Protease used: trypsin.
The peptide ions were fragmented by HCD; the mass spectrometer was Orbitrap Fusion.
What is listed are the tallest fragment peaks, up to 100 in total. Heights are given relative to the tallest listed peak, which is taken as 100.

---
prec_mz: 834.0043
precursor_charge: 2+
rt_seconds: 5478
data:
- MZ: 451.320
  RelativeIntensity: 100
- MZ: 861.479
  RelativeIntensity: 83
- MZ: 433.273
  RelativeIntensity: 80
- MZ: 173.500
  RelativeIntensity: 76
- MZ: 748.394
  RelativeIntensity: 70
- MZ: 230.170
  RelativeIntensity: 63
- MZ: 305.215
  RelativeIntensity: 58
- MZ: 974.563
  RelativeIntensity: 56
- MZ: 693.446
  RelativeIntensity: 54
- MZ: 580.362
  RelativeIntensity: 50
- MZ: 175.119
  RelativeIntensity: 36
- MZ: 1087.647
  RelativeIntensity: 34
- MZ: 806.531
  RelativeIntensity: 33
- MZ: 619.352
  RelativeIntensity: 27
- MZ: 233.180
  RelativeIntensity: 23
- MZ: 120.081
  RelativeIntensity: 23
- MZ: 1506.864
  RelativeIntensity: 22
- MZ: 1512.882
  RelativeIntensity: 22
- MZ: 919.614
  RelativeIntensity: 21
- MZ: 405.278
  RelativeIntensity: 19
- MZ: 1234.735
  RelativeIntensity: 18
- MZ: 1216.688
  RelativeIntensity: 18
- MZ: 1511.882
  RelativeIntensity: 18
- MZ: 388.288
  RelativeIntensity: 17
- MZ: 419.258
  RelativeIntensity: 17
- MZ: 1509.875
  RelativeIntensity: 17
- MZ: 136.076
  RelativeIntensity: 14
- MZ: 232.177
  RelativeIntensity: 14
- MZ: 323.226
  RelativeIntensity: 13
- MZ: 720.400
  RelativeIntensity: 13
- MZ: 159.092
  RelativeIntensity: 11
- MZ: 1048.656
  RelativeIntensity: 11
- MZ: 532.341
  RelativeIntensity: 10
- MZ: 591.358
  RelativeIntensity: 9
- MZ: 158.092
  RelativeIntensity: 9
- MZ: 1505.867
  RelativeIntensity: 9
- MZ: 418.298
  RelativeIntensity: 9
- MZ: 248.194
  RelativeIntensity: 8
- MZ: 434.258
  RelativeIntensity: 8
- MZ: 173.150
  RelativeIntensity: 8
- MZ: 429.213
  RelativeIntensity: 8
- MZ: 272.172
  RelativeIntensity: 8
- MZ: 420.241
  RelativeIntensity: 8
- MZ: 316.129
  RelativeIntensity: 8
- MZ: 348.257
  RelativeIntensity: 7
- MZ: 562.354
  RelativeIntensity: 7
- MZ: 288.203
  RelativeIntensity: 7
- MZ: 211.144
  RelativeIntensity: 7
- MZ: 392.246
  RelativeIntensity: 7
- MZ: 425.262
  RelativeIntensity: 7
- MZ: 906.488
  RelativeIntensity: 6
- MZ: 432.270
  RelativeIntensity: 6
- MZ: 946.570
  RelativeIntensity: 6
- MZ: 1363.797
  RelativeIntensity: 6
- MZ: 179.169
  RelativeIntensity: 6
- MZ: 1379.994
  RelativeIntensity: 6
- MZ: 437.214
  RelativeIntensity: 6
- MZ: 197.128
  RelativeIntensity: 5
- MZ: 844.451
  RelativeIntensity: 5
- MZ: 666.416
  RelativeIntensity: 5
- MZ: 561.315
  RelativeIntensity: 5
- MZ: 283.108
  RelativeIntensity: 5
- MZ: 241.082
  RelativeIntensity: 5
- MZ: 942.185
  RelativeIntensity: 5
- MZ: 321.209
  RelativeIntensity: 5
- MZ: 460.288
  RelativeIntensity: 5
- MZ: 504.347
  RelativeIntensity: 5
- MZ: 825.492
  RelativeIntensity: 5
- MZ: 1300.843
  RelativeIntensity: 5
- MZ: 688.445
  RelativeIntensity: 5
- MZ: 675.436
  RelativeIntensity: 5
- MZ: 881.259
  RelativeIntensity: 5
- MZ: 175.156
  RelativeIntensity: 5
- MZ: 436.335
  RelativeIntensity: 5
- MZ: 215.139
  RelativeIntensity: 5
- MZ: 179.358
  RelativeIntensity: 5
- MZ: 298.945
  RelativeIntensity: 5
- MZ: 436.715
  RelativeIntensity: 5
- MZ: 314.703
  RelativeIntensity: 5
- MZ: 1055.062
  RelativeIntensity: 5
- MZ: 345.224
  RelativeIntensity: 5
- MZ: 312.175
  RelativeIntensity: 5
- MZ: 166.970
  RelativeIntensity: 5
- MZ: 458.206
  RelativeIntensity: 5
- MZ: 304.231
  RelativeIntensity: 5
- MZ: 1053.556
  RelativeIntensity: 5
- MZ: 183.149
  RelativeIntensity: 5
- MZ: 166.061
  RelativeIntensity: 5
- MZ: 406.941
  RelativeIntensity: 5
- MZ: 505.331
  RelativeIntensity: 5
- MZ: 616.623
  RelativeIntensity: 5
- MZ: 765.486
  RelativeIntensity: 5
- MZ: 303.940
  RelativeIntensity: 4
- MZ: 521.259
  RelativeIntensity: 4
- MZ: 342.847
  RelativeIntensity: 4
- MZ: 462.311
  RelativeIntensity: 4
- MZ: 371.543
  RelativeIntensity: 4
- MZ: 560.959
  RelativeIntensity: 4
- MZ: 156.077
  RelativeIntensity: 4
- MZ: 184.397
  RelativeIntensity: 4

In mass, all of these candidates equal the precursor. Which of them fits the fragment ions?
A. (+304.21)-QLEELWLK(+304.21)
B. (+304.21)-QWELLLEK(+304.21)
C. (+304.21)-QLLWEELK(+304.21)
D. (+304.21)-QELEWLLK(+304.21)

Choice B ((+304.21)-QWELLLEK(+304.21)).

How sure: near certain
Fragment annotation: y1 +K(+304.21) (451.32), y2 +E (580.36), y3 +L (693.45), y4 +L (806.53), y5 +L (919.61), y6 +E (1048.66), y7 +W (1234.74), b1 +(+304.21)-Q (433.27), b2 +W (619.35), b3 +E (748.39), b4 +L (861.48), b5 +L (974.56), b6 +L (1087.65), b7 +E (1216.69), y2-H2O (562.35), y3-H2O (675.44), b4-NH3 (844.45), a1 (405.28), a2 (591.36), a3 (720.40), a5 (946.57), precursor-NH3^2 (825.49), WE internal (316.13), WEL internal (429.21), W immonium (159.09), cleaved tag (305.22)